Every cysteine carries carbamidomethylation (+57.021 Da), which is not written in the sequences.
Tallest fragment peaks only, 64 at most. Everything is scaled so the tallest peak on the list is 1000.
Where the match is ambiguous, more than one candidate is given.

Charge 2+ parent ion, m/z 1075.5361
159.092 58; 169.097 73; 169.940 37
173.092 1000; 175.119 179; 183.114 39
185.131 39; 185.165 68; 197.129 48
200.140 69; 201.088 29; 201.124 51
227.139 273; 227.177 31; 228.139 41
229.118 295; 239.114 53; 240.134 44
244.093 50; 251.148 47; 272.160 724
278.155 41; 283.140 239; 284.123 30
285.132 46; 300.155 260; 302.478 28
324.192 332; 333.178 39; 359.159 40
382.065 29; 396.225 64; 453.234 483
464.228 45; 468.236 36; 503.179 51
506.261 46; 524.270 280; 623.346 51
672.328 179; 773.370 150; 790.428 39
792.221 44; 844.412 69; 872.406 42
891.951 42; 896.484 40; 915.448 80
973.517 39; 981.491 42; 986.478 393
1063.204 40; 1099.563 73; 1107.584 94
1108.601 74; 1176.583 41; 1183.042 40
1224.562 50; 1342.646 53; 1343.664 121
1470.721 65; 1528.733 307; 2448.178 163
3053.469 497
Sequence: [-17.0265]-QIVEAVGGAENIAAATHCVTR - 99%
PTMs: cyclisation to pyroglutamate on the N-terminus | Theoretical neutral mass: 2149.0586 Da | Intensity explained: 34% | Backbone bonds with an ion: 13 of 20 | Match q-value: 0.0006
Interpreted peaks: y1 = 175.119, a2 = 197.129, internal-VEA = 300.155, b3 = 324.192, b4 = 453.234, b5-H2O = 506.261, b5 = 524.270, b6 = 623.346, y5 = 672.328, y6 = 773.370, y7 = 844.412, y8 = 915.448, y9 = 986.478, y10 = 1099.563, y12 = 1342.646, y14 = 1470.721

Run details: Sample conditions: organism: Bacillus sp. Proteins were digested with trypsin.